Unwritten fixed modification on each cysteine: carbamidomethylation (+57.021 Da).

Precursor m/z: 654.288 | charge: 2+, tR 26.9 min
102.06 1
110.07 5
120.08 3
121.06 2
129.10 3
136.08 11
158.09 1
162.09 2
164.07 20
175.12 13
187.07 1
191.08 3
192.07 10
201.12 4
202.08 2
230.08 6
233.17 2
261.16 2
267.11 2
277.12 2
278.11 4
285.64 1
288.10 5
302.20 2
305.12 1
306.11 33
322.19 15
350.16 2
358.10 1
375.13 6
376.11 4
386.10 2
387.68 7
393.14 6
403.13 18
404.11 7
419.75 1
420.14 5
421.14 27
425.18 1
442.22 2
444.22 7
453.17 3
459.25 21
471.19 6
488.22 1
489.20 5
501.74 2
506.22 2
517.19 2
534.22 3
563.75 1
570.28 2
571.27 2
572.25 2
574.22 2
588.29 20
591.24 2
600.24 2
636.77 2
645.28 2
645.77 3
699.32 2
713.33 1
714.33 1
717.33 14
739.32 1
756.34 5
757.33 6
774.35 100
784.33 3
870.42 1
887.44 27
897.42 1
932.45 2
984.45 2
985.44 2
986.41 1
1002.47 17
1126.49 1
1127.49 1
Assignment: [Formyl]-YNDLGEEHFR
Probability correct: 60%
Annotation: 102.06 Imm-E | 110.07 Imm-H | 120.08 Imm-F | 136.08 Imm-Y | 158.09 y1-NH3 | 164.07 a1 | 175.12 y1 | 187.07 internal-GE | 192.07 b1 | 202.08 internal-ND-CO | 230.08 internal-ND | 267.11 internal-EH | 278.11 a2 | 288.10 b2-H2O | 306.11 b2 | 322.19 y2 | 350.16 y5-H2O^2+ | 387.68 y6^2+ | 393.14 a3 | 403.13 b3-H2O | 404.11 b3-NH3 | 421.14 b3 | 442.22 y3-NH3 | 444.22 y7^2+ | 453.17 internal-GEEH | 459.25 y3 | 501.74 y8^2+ | 506.22 a4 | 517.19 b4-NH3 | 534.22 b4 | 570.28 y4-H2O | 571.27 y4-NH3 | 574.22 b5-NH3 | 588.29 y4 | 591.24 b5 | 645.28 precursor-H2O^2+ | 645.77 precursor-NH3^2+ | 699.32 y5-H2O | 717.33 y5 | 756.34 y6-H2O | 757.33 y6-NH3 | 774.35 y6 | 870.42 y7-NH3 | 887.44 y7 | 984.45 y8-H2O | 985.44 y8-NH3 | 1002.47 y8

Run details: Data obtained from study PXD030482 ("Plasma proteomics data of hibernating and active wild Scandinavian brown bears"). Sample organism: Ursus arctos arctos. Sample details: material: blood plasma (EDTA); extract: 50K MWCO filter permeate. Proteins were cut into peptides with trypsin. The instrument was Q Exactive HF, and the fragmentation method was HCD.